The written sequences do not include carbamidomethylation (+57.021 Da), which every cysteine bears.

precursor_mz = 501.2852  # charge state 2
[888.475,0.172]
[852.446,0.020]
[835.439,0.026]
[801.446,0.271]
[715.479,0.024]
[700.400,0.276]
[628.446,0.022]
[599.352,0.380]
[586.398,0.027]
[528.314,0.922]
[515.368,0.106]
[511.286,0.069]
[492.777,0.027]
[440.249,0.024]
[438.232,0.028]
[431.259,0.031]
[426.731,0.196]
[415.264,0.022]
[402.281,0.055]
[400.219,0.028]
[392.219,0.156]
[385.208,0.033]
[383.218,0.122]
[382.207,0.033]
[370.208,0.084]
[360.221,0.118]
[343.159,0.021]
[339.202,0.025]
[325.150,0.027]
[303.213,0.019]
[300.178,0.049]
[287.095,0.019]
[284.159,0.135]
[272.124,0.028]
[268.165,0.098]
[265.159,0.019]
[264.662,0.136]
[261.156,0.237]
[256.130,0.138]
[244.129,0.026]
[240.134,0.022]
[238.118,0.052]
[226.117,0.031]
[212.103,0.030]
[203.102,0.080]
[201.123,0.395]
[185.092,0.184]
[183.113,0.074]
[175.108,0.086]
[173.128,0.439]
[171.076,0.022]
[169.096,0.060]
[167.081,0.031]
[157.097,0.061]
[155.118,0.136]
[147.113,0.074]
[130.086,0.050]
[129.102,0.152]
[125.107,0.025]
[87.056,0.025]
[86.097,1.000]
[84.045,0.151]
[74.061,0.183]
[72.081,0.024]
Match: LSTTAPAVNK (secure)
PTMs: none | Precursor mass error: +0.5 ppm | Bonds covered: 9 of 9 | Observed mass: 1000.556 Da | Residues whose order the peaks leave open: none
Peaks accounted for: 86.097 (L/I immonium), 528.314 (y5), 173.128 (a2), 201.123 (b2), 599.352 (y6), 700.400 (y7), 801.446 (y8), 261.156 (y2), 185.092 (internal TT-H2O), 74.061 (T immonium), 888.475 (y9), 392.219 (y8-H2O 2+), 129.102 (y1-H2O), 264.662 (y5 2+), 284.159 (b3-H2O), 360.221 (y3), 268.165 (internal PAV), 175.108 (internal TT-CO), 203.102 (internal TT), 147.113 (y1), 183.113 (b2-H2O), 511.286 (y5-NH3), 169.096 (internal AP), 130.086 (y1-NH3), 300.178 (y6 2+), 382.207 (internal PAVN), 385.208 (b4-H2O), 431.259 (y4), 492.777 (p-NH3 2+), 244.129 (y2-NH3), 339.202 (internal APAV), 87.056 (N immonium), 72.081 (V immonium), 240.134 (internal APA)

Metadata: Digestion of the proteins employed trypsin.